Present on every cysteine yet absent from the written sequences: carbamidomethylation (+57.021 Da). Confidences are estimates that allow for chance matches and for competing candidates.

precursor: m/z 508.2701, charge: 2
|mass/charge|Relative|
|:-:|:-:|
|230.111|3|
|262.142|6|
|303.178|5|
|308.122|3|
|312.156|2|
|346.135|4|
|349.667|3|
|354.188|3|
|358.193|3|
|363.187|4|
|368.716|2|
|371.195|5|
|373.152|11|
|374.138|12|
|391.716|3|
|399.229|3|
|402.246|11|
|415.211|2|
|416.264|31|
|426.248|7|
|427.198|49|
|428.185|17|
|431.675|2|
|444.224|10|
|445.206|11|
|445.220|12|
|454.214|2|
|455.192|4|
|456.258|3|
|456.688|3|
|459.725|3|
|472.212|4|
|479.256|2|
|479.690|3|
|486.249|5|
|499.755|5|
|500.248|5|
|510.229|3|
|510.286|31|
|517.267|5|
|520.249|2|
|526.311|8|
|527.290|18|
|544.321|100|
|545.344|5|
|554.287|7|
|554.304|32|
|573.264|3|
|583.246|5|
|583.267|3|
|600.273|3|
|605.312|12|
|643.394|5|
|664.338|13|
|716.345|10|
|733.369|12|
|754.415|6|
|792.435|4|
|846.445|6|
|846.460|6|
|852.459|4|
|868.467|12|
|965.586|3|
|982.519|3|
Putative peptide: FD[Dehydrated]QVQLQR (0.90)
Modified residues: dehydration on D2 | Chemical formula: C45H70N14O13 | Share of listed intensity explained: 37% | Backbone bonds with an ion: 5 of 7 | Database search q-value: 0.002 | From protein: Cytochrome c1 (CCNA_00507, A0A0H3C704) | Location: 43-50 | Species: Caulobacter vibrioides | Measured neutral mass: 1014.526 Da | Stretches of unproven order: D2-Q3, Q7-R8
Ions assigned: y4 544.321 | y3 416.264 | y4-NH3 527.290 | y7 868.467 | b3 373.152 | y4-H2O 526.311 | y6-NH3 754.415 | y5 643.394 | y2 303.178 | prec-NH3++ 499.755 | b5-NH3 583.246 | b4-NH3 455.192 | b5 600.273 | b4-H2O 454.214

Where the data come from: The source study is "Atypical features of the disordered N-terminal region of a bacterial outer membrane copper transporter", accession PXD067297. The analysed material came from Caulobacter vibrioides NA1000. The sample was digested using trypsin. Data were collected on timsTOF Pro.